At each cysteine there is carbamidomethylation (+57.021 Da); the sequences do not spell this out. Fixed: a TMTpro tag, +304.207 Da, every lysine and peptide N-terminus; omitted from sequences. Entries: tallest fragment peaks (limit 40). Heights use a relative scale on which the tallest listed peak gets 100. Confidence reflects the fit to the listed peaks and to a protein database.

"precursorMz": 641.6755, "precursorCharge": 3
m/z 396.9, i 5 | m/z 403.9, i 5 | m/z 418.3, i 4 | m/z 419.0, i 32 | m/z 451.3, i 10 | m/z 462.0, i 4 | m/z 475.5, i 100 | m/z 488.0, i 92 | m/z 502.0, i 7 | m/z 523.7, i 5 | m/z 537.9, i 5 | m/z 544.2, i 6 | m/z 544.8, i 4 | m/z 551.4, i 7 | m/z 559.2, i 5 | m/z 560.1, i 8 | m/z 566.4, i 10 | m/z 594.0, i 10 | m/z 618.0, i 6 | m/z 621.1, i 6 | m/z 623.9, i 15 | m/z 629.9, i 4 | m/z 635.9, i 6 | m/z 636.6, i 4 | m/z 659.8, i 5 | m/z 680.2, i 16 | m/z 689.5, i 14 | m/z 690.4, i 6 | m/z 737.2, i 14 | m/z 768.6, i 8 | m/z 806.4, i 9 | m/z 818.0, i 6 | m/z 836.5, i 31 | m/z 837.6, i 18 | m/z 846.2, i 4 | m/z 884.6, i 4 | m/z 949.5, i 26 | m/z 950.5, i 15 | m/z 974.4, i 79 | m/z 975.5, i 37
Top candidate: DLGVFIPAPM(ox)AQGMR
ID confidence: 60%
Lower-ranked matches: DLGVFIPAPMAQGM(ox)R (30%)
Too few site-determining ions to place the modification firmly.
Protein: Eukaryotic translation initiation factor 4 gamma 2 (EIF4G2, P78344); Protein positions: 333-347; Taxon: Homo sapiens; Measured neutral mass: 1922.005 Da
Fragment ions, assuming the first:
mz,ion
403.9,y7²⁺
419.0,b5²⁺
475.5,b6²⁺
488.0,y9²⁺
618.0,y11²⁺
689.5,b4
690.4,b4 iso1
806.4,y7
836.5,b5
837.6,b5 iso1
949.5,b6
950.5,b6 iso1
974.4,y9
975.5,y9 iso1

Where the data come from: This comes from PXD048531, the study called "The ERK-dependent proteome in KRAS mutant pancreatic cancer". The sample material stems from Homo sapiens. The study maps ERK-dependent protein and phosphosite changes in KRAS mutant pancreatic cancer cell lines treated with the selective ERK1/2 inhibitor SCH772984 or DMSO for 1 and 24 h. Each cell line forms one TMTpro 16-plex set (quadruplicates per condition and time), fractionated by high-pH reversed phase and analysed for global proteome and Fe-NTA/TiO2-enriched phosphoproteome. Protein cleavage by trypsin. Fragment spectra were generated by CID and measured on Orbitrap Fusion Lumos. Low-resolution MS/MS; allow 0.5 m/z on fragment masses.